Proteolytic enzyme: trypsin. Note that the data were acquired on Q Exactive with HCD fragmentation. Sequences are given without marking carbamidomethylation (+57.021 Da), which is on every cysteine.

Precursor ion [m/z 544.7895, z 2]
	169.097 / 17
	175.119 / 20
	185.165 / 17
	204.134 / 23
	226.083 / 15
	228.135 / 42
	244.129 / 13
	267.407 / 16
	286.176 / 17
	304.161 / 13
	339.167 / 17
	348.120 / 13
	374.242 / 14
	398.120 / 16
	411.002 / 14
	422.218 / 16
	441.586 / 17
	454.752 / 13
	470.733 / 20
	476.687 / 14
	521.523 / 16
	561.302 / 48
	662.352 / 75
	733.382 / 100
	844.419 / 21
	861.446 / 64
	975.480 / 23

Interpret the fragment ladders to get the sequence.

Precursor m/z 544.7895 at 2+ works out to 1087.564 Da neutral mass.

y ions: C-terminus first, starting mass water plus a proton (19.018):
y1 175.119: +156.101 = R
y2 304.161: +129.042 = E
y? 561.302: +257.141 = a mass that would fit E + K, or R + T
y? 662.352: +101.050 = T
y? 733.382: +71.030 = A
y? 861.446: +128.064 = Q
y? 975.480: +114.034 = N
From: last y ion; to: whole peptide (MH+); difference: 113.09 = L/I

These steps get as far as LNQAT<257.141>ER, leaving the gaps open. Each L may be isoleucine.

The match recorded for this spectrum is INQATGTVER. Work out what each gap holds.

GTV accounts for the 257.141 gap (calc. 257.138).
Calculated mass 1087.562 Da; observed 1087.564 Da.

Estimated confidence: 99%
Matched peaks:
733.38 y7
662.35 y6
861.45 y8
561.30 y5
228.14 b2
975.48 y9
844.42 y8-NH3
175.12 y1
339.17 b3-NH3
422.22 y8-H2O^2+
304.16 y2